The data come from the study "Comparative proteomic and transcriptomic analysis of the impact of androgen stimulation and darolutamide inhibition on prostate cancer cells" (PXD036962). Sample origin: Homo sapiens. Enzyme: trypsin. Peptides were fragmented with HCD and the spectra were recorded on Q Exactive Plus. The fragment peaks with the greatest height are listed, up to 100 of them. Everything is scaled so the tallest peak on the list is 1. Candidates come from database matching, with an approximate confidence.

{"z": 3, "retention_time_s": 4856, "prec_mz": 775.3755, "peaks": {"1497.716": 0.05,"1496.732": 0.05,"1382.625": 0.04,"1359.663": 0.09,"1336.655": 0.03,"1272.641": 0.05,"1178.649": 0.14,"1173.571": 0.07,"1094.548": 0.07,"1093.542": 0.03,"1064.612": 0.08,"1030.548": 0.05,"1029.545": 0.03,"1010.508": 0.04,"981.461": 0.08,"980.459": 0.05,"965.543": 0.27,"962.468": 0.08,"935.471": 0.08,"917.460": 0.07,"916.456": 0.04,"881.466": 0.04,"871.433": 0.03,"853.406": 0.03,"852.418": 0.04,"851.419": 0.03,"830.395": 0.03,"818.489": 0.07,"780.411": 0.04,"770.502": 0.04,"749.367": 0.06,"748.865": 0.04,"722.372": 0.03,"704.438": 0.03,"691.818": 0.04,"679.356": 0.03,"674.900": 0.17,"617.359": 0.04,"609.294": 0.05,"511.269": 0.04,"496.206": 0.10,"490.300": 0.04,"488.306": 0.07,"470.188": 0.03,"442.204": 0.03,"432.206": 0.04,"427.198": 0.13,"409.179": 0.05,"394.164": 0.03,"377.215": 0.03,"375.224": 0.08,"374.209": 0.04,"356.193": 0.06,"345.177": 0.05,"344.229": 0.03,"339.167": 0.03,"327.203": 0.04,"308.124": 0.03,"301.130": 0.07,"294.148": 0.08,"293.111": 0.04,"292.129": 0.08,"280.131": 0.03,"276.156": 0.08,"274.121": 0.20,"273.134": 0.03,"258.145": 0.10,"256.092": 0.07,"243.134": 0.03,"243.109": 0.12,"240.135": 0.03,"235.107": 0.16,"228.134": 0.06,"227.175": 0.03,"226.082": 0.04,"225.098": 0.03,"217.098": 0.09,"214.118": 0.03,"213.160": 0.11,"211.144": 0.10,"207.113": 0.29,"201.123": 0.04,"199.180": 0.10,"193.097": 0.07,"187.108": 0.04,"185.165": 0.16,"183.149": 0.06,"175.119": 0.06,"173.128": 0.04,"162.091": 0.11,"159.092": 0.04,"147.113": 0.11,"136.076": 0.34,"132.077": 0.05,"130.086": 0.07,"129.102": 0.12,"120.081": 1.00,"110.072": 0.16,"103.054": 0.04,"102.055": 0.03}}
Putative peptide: FSGYPLYHSVYETYELVEK [confident, 99%]
PTMs: none; Formula: C111H154N22O33; Intensity explained: 53%; Neutral mass: 2323.105 Da; Order taken from the database: F1-S2, P5-L6
Matched peaks:
* 120.081 = immonium F
* 136.076 = immonium Y
* 207.113 = a2
* 274.121 = b3-H2O
* 110.072 = immonium H
* 235.107 = b2
* 129.102 = y1-H2O
* 147.113 = y1
* 258.145 = y2-H2O
* 211.144 = PL internal
* 1359.663 = y11
* 217.098 = b2-H2O
* 276.156 = y2
* 935.471 = y15^2
* 375.224 = y3
* 292.129 = b3
* 1173.571 = y9
* 301.130 = YH internal
* 130.086 = y1-NH3
* 488.306 = y4
* 183.149 = PL-CO internal
* 749.367 = y12^2+i
* 1496.732 = y12
* 1272.641 = y10
* 748.865 = y12^2
* 780.411 = y6
* 881.466 = y7
* 511.269 = PLYH internal
* 617.359 = y5
* 374.209 = YPL internal
* 293.111 = YE internal
* 1010.508 = y8
* 187.108 = SV internal
* 102.055 = immonium E
* 225.098 = HS internal
* 273.134 = YH-CO internal
* 830.395 = y13^2
* 308.124 = SGY internal
* 243.134 = EL internal
Likely interfering peptide: VLNQLEELLSDM(+15.99)K, charge 2, m/z 774.40; its peaks: b2 213.160, y2 294.148, b3 327.203, y4 496.206, y5 609.294, y6 722.372, y7 851.419, y8 980.459, y9 1093.542